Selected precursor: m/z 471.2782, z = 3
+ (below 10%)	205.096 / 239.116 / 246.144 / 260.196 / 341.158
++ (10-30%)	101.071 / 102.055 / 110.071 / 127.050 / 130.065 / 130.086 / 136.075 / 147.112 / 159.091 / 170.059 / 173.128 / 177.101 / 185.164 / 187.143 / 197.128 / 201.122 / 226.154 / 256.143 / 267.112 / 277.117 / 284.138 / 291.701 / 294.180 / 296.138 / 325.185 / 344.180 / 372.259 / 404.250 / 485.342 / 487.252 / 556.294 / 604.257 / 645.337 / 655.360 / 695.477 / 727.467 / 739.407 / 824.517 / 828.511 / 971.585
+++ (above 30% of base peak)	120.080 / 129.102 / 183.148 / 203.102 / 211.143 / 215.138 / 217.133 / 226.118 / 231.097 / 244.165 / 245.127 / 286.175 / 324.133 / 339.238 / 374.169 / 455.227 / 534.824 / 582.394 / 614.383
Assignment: TEIPFEIPLKPK [0.99]
Formula: C68H110N14O18 | Error: +0.4 ppm | Bonds covered: 10 of 11 | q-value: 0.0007 | Precursor neutral mass: 1410.813 Da | Stretches of unproven order: T1-E2
Peak annotations: {"y1": 147.112, "y2": 244.165, "y3": 372.259, "y4": 485.342, "y5": 582.394, "y5^2+": 291.701, "y6": 695.477, "y7": 824.517, "y8": 971.585, "y9^2+": 534.824, "b2": 231.097, "b3": 344.180, "y1-H2O": 129.102, "y1-NH3": 130.086, "y2-H2O": 226.154, "y7-NH3^2+": 404.250, "a2": 203.102, "int(PLK)": 339.238, "int(PFE)": 374.169, "int(EIPF)": 487.252, "imm E": 102.055, "imm F": 120.080}

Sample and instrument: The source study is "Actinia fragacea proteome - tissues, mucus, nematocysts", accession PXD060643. The sample is from Actinia fragacea. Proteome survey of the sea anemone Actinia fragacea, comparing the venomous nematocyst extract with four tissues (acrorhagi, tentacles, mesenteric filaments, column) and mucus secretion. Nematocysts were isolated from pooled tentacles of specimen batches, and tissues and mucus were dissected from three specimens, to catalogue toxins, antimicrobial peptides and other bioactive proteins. Recorded for this sample: extract: SDT buffer protein extract, trypsin digest. The peptides result from digestion with trypsin. Instrument = Q Exactive HF; fragmentation = HCD.